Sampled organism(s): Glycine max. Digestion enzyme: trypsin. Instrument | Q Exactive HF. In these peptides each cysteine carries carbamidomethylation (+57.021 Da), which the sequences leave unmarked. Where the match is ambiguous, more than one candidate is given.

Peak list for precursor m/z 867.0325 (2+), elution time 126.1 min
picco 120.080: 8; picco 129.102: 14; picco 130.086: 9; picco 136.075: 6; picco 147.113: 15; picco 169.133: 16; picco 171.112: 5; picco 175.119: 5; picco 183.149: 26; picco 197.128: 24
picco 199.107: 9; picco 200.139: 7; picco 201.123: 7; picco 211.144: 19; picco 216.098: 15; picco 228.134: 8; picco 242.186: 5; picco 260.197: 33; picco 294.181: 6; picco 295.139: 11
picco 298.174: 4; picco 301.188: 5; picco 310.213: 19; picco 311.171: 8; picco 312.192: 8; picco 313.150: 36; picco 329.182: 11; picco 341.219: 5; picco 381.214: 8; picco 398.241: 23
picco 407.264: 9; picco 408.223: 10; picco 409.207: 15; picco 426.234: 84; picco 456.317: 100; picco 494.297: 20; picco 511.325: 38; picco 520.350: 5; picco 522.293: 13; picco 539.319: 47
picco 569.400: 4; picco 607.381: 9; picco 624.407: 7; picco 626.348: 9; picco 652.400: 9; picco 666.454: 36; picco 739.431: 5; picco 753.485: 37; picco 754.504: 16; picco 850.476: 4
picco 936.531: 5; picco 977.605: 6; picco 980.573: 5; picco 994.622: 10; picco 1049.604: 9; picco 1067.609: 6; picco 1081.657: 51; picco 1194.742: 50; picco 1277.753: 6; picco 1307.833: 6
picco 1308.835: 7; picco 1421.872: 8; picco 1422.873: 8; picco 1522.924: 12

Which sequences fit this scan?
LPTNILSQISPLPVLK
Confidence: 99%

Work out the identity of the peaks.
147.113 -> y1 +K, 260.197 -> y2 +L, 456.317 -> y4 +PV, 569.400 -> y5 +L, 666.454 -> y6 +P, 753.485 -> y7 +S, 994.622 -> y9 +QI, 1081.657 -> y10 +S, 1194.742 -> y11 +L, 1307.833 -> y12 +I, 1421.872 -> y13 +N, 1522.924 -> y14 +T, 211.144 -> b2 +LP, 312.192 -> b3 +T, 426.234 -> b4 +N, 539.319 -> b5 +I, 652.400 -> b6 +L, 739.431 -> b7 +S, 980.573 -> b9 +QI, 1067.609 -> b10 +S, 1277.753 -> b12 +PL, 129.102 -> y1-H2O, 130.086 -> y1-NH3, 242.186 -> y2-H2O, 977.605 -> y9-NH3, 294.181 -> b3-H2O, 408.223 -> b4-H2O, 409.207 -> b4-NH3, 522.293 -> b5-NH3, 850.476 -> b8-NH3, 1049.604 -> b10-H2O, 183.149 -> a2, 398.241 -> a4, 511.325 -> a5, 624.407 -> a6, 169.133 -> int(PV-CO), 171.112 -> int(PT-CO), 197.128 -> int(PV), 199.107 -> int(PT), 200.139 -> int(NI-CO), 201.123 -> int(LS), 216.098 -> int(TN), 228.134 -> int(NI), 295.139 -> int(PTN-H2O), 298.174 -> int(ISP), 310.213 -> int(LPV), 311.171 -> int(TNI-H2O), 313.150 -> int(PTN), 329.182 -> int(TNI), 341.219 -> int(NIL), 407.264 -> int(PLPV), 520.350 -> int(PLPVL), 626.348 -> int(PTNILS), 1308.835 -> y12 isotope, 1422.873 -> y13 isotope

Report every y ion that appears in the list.
y1, y2, y4, y5, y6, y7, y9, y10, y11, y12, y13 and y14.